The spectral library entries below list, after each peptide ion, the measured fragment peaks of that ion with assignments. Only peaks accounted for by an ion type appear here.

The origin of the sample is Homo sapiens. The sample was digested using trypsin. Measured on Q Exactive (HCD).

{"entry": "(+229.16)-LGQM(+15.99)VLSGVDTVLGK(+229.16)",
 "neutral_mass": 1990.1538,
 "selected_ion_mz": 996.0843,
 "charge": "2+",
 "mz": [230.1703,315.2597,343.2544,376.2760,400.2758,433.2975,500.3402,528.3345,546.3816,611.3724,645.4520,675.3690,710.4402,746.4989,774.4380,823.5248,861.5276,887.5233,910.5549,960.5930,964.0853,964.5863,967.5785,1017.6145,1066.6499,1104.6471,1181.6736,1217.7296,1282.7181,1316.8007,1381.7927,1382.7928,1399.8402,1494.8701,1584.9124],
 "rel": [85.8,20.7,26.1,27.3,17.2,50.7,18.5,34.0,40.8,24.3,9.9,9.9,22.1,30.2,5.2,20.2,13.8,4.1,10.4,3.9,70.5,100.0,8.2,12.7,5.2,18.9,17.5,15.1,5.4,6.0,5.3,7.4,6.8,4.7,9.5],
 "ion": ["whole tag","a1","b1","y1","b2","y2","a3","b3","y3","b4-CH4SO","y4","b4","b5-CH4SO","y5","b5","b6-CH4SO","y6","b6","b7-CH4SO","y7","p-CH4SO++","p-CH4SO++ isotope","b8-CH4SO","y8","b9-CH4SO","y9","b10-CH4SO","y10","b11-CH4SO","y11","b12-CH4SO","b12-CH4SO isotope","y12-CH4SO","b13-CH4SO","y14-CH4SO"]}
Assignment confidence: secure, 99%

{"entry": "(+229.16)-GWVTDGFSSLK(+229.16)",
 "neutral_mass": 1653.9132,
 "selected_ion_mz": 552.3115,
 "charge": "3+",
 "mz": [120.0810,147.0763,159.0916,173.0553,175.0713,217.0820,230.1700,259.1964,274.1029,287.1916,359.2479,376.2755,445.2757,473.2710,489.3596,544.3448,572.3392,576.3918,645.4105,655.3761,663.4236,673.3857,770.4037,788.4141,817.4425,827.4260,845.4354,964.5080,992.5077,1061.5231,1148.5577],
 "rel": [83.6,3.5,2.5,2.5,2.6,5.7,34.9,2.4,3.6,19.2,3.7,100.0,19.0,48.8,49.5,14.4,45.5,41.9,3.3,8.8,40.4,14.4,2.9,42.8,4.2,2.5,60.4,9.5,3.2,2.6,2.9],
 "ion": ["Imm-F","int SS-CO","Imm-W","int DG","int SS","int TD","whole tag","a1","int TDG","b1","y1-NH3","y1","a2","b2","y2","a3","b3","y3","y4-H2O","b4-H2O","y4","b4","b5-H2O","b5","a6","b6-H2O","b6","a7","b7","b8-H2O","b9-H2O"]}
Assignment confidence: secure, 99%

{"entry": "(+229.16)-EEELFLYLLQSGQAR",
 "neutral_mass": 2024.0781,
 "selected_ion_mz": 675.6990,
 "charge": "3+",
 "mz": [120.0811,136.0760,175.1193,230.1704,431.2357,488.2554,518.2694,617.2991,629.2986,646.3249,730.3845,759.4130,849.4540,872.4929,877.4530,990.5367,1035.5514],
 "rel": [55.0,75.2,15.5,27.6,8.6,9.7,27.1,42.3,7.6,37.0,75.2,37.9,8.6,12.0,100.0,62.5,14.9],
 "ion": ["Imm-F","Imm-Y","y1","whole tag","y4","b2","y5","b3","y6-NH3","y6","b4","y7","a5","y8","b5","b6","y9"]}
Assignment confidence: secure, 99%